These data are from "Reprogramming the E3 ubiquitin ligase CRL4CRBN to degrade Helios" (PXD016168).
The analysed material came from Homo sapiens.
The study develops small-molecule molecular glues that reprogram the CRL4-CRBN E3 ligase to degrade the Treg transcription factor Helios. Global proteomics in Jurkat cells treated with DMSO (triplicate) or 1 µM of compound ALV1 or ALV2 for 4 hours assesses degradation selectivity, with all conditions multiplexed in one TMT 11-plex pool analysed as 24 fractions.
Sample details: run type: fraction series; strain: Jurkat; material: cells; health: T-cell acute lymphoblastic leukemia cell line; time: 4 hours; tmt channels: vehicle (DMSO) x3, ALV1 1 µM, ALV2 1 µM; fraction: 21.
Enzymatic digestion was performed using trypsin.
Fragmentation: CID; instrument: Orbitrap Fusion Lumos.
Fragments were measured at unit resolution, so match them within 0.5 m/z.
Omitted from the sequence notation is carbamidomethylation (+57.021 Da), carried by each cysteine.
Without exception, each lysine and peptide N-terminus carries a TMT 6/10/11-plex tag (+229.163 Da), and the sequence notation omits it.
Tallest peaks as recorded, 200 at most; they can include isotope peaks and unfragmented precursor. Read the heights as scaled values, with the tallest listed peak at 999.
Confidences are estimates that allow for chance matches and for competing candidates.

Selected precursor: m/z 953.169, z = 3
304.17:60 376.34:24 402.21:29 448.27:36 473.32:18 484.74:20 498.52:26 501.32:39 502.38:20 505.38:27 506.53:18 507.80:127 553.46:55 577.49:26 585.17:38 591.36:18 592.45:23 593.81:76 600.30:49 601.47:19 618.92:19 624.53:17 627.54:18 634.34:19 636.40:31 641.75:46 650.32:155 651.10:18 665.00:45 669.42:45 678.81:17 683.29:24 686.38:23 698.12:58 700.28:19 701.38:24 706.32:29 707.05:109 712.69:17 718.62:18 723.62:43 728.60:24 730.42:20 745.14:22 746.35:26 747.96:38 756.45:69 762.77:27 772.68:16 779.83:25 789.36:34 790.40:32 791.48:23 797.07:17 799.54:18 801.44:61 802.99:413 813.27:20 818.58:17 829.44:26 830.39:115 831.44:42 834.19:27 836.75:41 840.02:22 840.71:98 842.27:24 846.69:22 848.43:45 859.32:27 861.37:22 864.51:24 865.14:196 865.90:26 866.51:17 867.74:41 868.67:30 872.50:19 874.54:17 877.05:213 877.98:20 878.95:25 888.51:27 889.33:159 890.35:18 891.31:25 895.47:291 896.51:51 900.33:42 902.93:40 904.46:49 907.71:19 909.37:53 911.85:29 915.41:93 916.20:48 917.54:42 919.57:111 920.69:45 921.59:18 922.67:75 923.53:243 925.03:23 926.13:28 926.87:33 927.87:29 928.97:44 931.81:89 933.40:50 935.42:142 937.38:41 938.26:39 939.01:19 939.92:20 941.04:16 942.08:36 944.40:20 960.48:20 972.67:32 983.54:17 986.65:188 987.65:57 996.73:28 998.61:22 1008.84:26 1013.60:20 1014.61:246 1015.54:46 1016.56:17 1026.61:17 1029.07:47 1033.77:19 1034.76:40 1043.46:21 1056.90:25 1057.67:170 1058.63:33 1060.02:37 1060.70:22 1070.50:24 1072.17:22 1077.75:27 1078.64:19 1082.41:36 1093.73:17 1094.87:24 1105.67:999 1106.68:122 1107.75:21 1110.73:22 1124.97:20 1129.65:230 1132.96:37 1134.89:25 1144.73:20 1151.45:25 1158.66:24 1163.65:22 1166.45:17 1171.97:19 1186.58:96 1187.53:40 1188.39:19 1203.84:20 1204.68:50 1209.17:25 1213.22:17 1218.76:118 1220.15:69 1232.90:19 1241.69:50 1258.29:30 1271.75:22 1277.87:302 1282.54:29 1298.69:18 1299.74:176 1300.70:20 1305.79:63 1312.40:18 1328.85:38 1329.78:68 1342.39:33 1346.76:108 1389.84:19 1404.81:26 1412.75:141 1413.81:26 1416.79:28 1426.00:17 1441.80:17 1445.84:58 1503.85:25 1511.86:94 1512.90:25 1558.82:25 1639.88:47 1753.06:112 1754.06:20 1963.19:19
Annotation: {"304.17": "y2", "895.47": "y7", "1105.67": "y9", "1218.76": "y10", "1346.76": "y11", "1445.84": "y12", "723.62": "y12^2", "865.14": "y15^2", "922.67": "y16^2", "1258.29": "y22^2", "686.38": "b4", "801.44": "b5", "915.41": "b6", "1014.61": "b7", "507.80": "b7^2", "1129.65": "b8", "1186.58": "b9", "1299.74": "b10", "650.32": "b10^2", "1412.75": "b11", "707.05": "b11^2", "1511.86": "b12", "1639.88": "b13", "1753.06": "b14", "877.05": "b14^2", "1963.19": "b16", "1277.87": "b21^2", "402.21": "y3-NH3", "986.65": "a7", "896.51": "y7 M+1", "1015.54": "b7 M+1", "1106.68": "y9 M+1", "1187.53": "b9 M+1", "1300.70": "b10 M+1", "1413.81": "b11 M+1", "1512.90": "b12 M+1", "1754.06": "b14 M+1"}
Candidate sequences:
  LNNDDNVDGLLVQLPLPEHIDER, probability 99%
Elemental formula: C121[13C]4H202N33[15N]O42 | Theoretical neutral mass: 2856.4820 Da | Explained intensity: 44% | Bonds covered: 14 of 22 | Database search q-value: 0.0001 | From protein: Bifunctional methylenetetrahydrofolate dehydrogenase/cyclohydrolase, mitochondrial (MTHFD2, P13995) | Species: Homo sapiens